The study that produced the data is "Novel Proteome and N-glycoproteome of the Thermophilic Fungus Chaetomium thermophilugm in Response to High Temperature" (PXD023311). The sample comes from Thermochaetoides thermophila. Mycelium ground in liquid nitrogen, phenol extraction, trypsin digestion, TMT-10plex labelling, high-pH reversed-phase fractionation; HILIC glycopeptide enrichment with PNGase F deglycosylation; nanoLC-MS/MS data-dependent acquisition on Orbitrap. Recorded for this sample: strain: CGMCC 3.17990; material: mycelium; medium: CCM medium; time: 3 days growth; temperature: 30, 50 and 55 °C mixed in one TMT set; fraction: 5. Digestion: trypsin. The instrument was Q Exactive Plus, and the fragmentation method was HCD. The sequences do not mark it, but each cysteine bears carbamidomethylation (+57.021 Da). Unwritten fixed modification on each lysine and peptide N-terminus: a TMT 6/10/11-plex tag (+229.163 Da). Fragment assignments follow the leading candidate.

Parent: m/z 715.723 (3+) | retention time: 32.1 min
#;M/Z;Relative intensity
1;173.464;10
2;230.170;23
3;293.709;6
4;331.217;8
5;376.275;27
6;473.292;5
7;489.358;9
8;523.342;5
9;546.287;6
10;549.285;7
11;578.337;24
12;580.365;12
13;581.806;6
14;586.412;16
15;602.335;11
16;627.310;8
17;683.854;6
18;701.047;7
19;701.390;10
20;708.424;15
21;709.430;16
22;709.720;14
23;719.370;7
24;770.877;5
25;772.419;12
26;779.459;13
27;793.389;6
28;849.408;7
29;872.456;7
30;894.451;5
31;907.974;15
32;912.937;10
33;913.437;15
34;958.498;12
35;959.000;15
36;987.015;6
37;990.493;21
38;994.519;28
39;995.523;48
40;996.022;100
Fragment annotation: no ion series assigned
Call: unassigned